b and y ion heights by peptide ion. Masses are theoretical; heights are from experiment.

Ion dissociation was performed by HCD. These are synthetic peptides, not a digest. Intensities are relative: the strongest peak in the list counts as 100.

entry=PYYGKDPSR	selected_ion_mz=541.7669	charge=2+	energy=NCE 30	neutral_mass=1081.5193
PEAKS
175.119 | 7 [y(1)]
261.123 | 58 [b(2)]
330.177 | 3 [y(6)²⁺]
359.204 | 100 [y(3)]
411.709 | 25 [y(7)²⁺]
424.187 | 12 [b(3)]
474.231 | 14 [y(4)]
481.208 | 3 [b(4)]
493.241 | 28 [y(8)²⁺]
602.326 | 7 [y(5)]
609.303 | 6 [b(5)]
659.347 | 43 [y(6)]
724.330 | 31 [b(6)]
822.410 | 97 [y(7)]
985.474 | 20 [y(8)]

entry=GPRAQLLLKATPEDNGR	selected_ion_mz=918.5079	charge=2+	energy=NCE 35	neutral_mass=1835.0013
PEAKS
155.081 | 5 [b(2)]
175.119 | 25 [y(1)]
232.140 | 5 [y(2)]
311.183 | 12 [b(3)]
346.183 | 100 [y(3)]
382.220 | 5 [b(4)]
461.210 | 17 [y(4)]
494.246 | 3 [y(9)²⁺]
510.278 | 4 [b(5)]
623.362 | 3 [b(6)]
687.306 | 15 [y(6)]
736.446 | 7 [b(7)]
788.353 | 6 [y(7)]
849.531 | 5 [b(8)]
859.390 | 11 [y(8)]
977.625 | 5 [b(9)]
987.485 | 10 [y(9)]
1100.569 | 8 [y(10)]
1149.710 | 4 [b(11)]
1213.654 | 4 [y(11)]
1490.833 | 5 [b(14)]

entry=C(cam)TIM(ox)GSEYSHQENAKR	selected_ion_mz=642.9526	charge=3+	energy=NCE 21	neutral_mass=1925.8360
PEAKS
262.086 | 34 [b(2)]
375.170 | 14 [b(3)]
522.205 | 14 [b(4)]
566.778 | 6 [y(9)²⁺]
703.326 | 74 [y(12)²⁺]
776.844 | 98 [y(13)²⁺]
833.386 | 100 [y(14)²⁺]
876.869 | 4 [b(15)²⁺]
883.910 | 15 [y(15)²⁺]

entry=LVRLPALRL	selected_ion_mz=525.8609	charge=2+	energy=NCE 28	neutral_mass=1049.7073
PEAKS
132.102 | 15 [y(1)]
213.160 | 2 [b(2)]
369.261 | 5 [b(3)]
419.785 | 3 [y(7)²⁺]
460.314 | 10 [b(8)²⁺]
469.319 | 100 [y(8)²⁺]
569.377 | 8 [y(5)]
650.435 | 4 [b(6)]
763.519 | 4 [b(7)]

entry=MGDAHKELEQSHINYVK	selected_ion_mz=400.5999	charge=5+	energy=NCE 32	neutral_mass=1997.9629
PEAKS
147.113 | 100 [y(1)]
189.069 | 3 [b(2)]
246.181 | 44 [y(2)]
304.096 | 3 [b(3)]
387.219 | 18 [y(6)²⁺]
409.245 | 22 [y(3)]
430.735 | 24 [y(7)²⁺]
494.764 | 6 [y(8)²⁺]
512.192 | 2 [b(5)]
523.287 | 58 [y(4)]
542.286 | 21 [y(13)³⁺]
565.965 | 6 [y(14)³⁺]
615.828 | 5 [y(10)²⁺]
636.372 | 35 [y(5)]
680.349 | 5 [y(11)²⁺]
682.307 | 5 [b(12)²⁺]
744.396 | 7 [y(12)²⁺]
773.430 | 10 [y(6)]
860.462 | 9 [y(7)]

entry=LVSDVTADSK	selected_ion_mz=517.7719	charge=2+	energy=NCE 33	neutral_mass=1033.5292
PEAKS
147.113 | 1 [y(1)]
213.160 | 26 [b(2)]
234.145 | 11 [y(2)]
300.192 | 2 [b(3)]
349.172 | 7 [y(3)]
415.219 | 2 [b(4)]
420.209 | 6 [y(4)]
521.257 | 14 [y(5)]
620.325 | 11 [y(6)]
735.352 | 7 [y(7)]
822.384 | 100 [y(8)]
921.452 | 10 [y(9)]

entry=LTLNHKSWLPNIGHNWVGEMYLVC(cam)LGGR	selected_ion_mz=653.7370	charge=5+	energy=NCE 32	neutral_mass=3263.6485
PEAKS
175.119 | 10 [y(1)]
201.627 | 1 [y(4)²⁺]
215.139 | 6 [b(2)]
232.140 | 3 [y(2)]
281.642 | 13 [y(5)²⁺]
289.162 | 41 [y(3)]
290.166 | 5 [b(5)²⁺]
331.176 | 7 [y(6)²⁺]
387.718 | 2 [y(7)²⁺]
402.246 | 35 [y(4)]
469.250 | 1 [y(8)²⁺]
547.311 | 10 [b(9)²⁺]
562.277 | 100 [y(5)]
575.978 | 4 [b(15)³⁺]
579.325 | 3 [b(5)]
638.004 | 10 [b(16)³⁺]
661.345 | 52 [y(6)]
671.027 | 4 [b(17)³⁺]
690.034 | 6 [b(18)³⁺]
707.420 | 4 [b(6)]
709.401 | 2 [b(12)²⁺]
733.048 | 27 [b(19)³⁺]
774.429 | 15 [y(7)]
776.728 | 4 [b(20)³⁺]
794.452 | 2 [b(7)]
806.441 | 2 [b(14)²⁺]
863.463 | 4 [b(15)²⁺]
937.492 | 4 [y(8)]
956.502 | 5 [b(16)²⁺]
980.531 | 2 [b(8)]
1006.037 | 5 [b(17)²⁺]
1034.547 | 5 [b(18)²⁺]
1093.615 | 7 [b(9)]
1099.069 | 30 [b(19)²⁺]
1164.589 | 20 [b(20)²⁺]
1246.121 | 7 [b(21)²⁺]

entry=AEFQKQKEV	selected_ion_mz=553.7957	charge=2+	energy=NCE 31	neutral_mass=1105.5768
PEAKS
118.086 | 10 [y(1)]
201.087 | 100 [b(2)]
247.129 | 8 [y(2)]
348.155 | 17 [b(3)]
375.224 | 22 [y(3)]
430.735 | 7 [b(7)²⁺]
453.756 | 71 [y(7)²⁺]
476.214 | 9 [b(4)]
495.256 | 70 [b(8)²⁺]
503.282 | 13 [y(4)]
518.277 | 16 [y(8)²⁺]
604.309 | 9 [b(5)]
631.377 | 51 [y(5)]
732.367 | 29 [b(6)]
759.436 | 23 [y(6)]
860.462 | 14 [b(7)]
906.504 | 52 [y(7)]
989.505 | 4 [b(8)]

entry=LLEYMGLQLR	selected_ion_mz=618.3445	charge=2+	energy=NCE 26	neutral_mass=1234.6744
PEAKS
175.119 | 5 [y(1)]
227.175 | 60 [b(2)]
288.203 | 7 [y(2)]
356.218 | 29 [b(3)]
359.207 | 4 [y(6)²⁺]
416.262 | 14 [y(3)]
440.739 | 2 [y(7)²⁺]
505.260 | 5 [y(8)²⁺]
519.281 | 9 [b(4)]
529.346 | 8 [y(4)]
561.802 | 7 [y(9)²⁺]
586.367 | 67 [y(5)]
650.322 | 5 [b(5)]
707.343 | 2 [b(6)]
717.408 | 47 [y(6)]
820.427 | 2 [b(7)]
880.471 | 65 [y(7)]
948.486 | 1 [b(8)]
1009.514 | 100 [y(8)]
1061.570 | 1 [b(9)]
1122.598 | 8 [y(9)]

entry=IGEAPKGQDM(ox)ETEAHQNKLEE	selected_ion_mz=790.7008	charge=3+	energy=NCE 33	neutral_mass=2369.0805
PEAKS
148.060 | 37 [y(1)]
171.113 | 89 [b(2)]
277.103 | 21 [y(2)]
300.155 | 100 [b(3)]
371.193 | 43 [b(4)]
449.225 | 22 [y(7)²⁺]
468.245 | 11 [b(5)]
484.743 | 11 [y(8)²⁺]
518.282 | 27 [y(4)]
599.789 | 12 [y(10)²⁺]
632.325 | 14 [y(5)]
760.384 | 27 [y(6)]
781.420 | 28 [b(8)]
795.341 | 11 [y(13)²⁺]
805.859 | 15 [b(15)²⁺]
869.889 | 14 [b(16)²⁺]
896.447 | 23 [b(9)]
897.442 | 32 [y(7)]
926.910 | 24 [b(17)²⁺]
968.480 | 34 [y(8)]
990.958 | 14 [b(18)²⁺]
1000.455 | 16 [y(17)²⁺]
1097.522 | 16 [y(9)]
1198.570 | 11 [y(10)]

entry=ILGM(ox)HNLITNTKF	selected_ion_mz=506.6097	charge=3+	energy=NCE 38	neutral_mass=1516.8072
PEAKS
166.086 | 47 [y(1)]
227.175 | 50 [b(2)]
284.197 | 5 [b(3)]
294.181 | 100 [y(2)]
341.671 | 15 [b(6)²⁺]
395.229 | 39 [y(3)]
398.213 | 8 [b(7)²⁺]
431.232 | 6 [b(4)]
509.272 | 28 [y(4)]
544.298 | 31 [y(9)²⁺]
568.291 | 7 [b(5)]
610.320 | 67 [y(5)]
646.327 | 12 [y(11)²⁺]
682.334 | 97 [b(6)]
702.869 | 6 [y(12)²⁺]
723.404 | 21 [y(6)]
795.418 | 47 [b(7)]
836.488 | 13 [y(7)]
908.502 | 5 [b(8)]
950.531 | 21 [y(8)]
1087.589 | 7 [y(9)]

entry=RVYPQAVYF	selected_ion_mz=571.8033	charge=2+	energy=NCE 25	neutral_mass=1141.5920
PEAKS
166.086 | 13 [y(1)]
256.177 | 1 [b(2)]
322.679 | 7 [b(5)²⁺]
329.150 | 55 [y(2)]
358.198 | 29 [b(6)²⁺]
407.732 | 13 [b(7)²⁺]
419.240 | 6 [b(3)]
428.218 | 1 [y(3)]
489.264 | 4 [b(8)²⁺]
499.255 | 1 [y(4)]
516.293 | 1 [b(4)]
644.352 | 8 [b(5)]
715.389 | 37 [b(6)]
724.366 | 3 [y(6)]
814.457 | 100 [b(7)]
887.430 | 1 [y(7)]
977.520 | 18 [b(8)]